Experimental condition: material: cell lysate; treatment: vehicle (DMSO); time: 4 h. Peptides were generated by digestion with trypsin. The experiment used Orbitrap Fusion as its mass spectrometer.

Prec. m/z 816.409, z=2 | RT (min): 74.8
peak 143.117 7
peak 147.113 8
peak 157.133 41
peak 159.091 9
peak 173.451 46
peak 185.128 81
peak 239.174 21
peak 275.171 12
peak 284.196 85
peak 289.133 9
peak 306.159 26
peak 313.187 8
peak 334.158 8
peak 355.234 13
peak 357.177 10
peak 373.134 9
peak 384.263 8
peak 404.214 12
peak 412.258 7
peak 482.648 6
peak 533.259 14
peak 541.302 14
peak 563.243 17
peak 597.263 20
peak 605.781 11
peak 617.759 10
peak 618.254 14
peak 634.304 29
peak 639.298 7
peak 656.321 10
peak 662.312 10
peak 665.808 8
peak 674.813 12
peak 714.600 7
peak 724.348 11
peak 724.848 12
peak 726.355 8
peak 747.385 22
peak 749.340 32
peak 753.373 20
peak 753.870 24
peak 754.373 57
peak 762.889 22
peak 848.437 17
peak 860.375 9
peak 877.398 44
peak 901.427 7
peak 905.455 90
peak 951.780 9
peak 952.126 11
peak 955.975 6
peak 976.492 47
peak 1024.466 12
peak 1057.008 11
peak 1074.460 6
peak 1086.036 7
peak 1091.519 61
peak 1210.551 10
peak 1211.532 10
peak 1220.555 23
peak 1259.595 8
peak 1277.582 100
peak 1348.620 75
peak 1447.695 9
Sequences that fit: {"ALVAGEDAGTLTEEGAK": "confident, 99%"}
Modifications: none
Chemical formula: C68H114N18O28
Calculated monoisotopic mass: 1630.8050 Da
Explained intensity: 60%
Order taken from the database: A1-L2, G15-A16
Fragment assignments: 147.113 y1, 275.171 y3, 404.214 y4, 533.259 y5, 634.304 y6, 747.385 y7, 848.437 y8, 905.455 y9, 976.492 y10, 1091.519 y11, 1220.555 y12, 1277.582 y13, 639.298 y13++, 1348.620 y14, 674.813 y14++, 1447.695 y15, 724.348 y15++, 185.128 b2, 284.196 b3, 355.234 b4, 412.258 b5, 541.302 b6, 656.321 b7, 665.808 y14-H2O++, 157.133 a2, 357.177 VAGE internal, 373.134 AGED internal, 724.848 y15++ isotope